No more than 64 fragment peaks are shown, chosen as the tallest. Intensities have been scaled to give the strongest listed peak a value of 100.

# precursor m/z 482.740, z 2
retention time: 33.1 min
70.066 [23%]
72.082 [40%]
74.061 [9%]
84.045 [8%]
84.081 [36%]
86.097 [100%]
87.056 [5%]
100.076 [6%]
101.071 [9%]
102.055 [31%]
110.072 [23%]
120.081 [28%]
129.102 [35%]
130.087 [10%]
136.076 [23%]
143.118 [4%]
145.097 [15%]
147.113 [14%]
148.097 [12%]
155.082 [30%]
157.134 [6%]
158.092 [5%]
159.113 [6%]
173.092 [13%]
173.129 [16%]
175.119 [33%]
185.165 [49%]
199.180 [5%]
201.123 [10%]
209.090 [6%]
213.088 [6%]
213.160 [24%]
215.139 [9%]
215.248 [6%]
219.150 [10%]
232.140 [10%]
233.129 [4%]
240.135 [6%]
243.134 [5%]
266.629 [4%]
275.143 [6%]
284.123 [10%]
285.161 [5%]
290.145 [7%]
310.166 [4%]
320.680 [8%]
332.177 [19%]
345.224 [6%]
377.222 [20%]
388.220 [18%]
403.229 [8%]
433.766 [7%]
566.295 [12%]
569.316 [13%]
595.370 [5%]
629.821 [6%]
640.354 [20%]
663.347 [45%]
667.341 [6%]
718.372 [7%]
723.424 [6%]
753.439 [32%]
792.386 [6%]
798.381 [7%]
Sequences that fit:
  ATEPYLDR: almost certain
Molecular formula: C42H65N11O15 | Calculated mass: 963.4662 Da | Explained intensity: 41% | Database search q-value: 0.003 | From protein: SAM-dependent methyltransferases (Esi_0113_0047, D8LD42) | Neutral mass: 963.465 Da
Fragment matches: 70.066 = immonium P; 74.061 = immonium T; 84.045 = immonium E-H2O; 86.097 = immonium L/I; 102.055 = immonium E; 136.076 = immonium Y; 145.097 = a(2)+; 155.082 = b(2)-H2O+; 158.092 = y(1)-NH3+; 173.092 = b(2)+; 175.119 = y(1)+; 284.123 = b(3)-H2O+; 290.145 = y(2)+; 332.177 = y(5)++; 403.229 = y(3)+; 566.295 = y(4)+; 663.347 = y(5)+; 792.386 = y(6)+

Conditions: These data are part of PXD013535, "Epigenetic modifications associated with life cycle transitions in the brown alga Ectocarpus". Sample source (organism): Ectocarpus siliculosus. Experimental condition: strain: Ec32; material: histones from isolated nuclei; extract: acid-extracted histones, SDS-PAGE gel band, protease digest. Digestion was done with trypsin. The peptide ions were fragmented by HCD; the mass spectrometer was Q Exactive HF-X.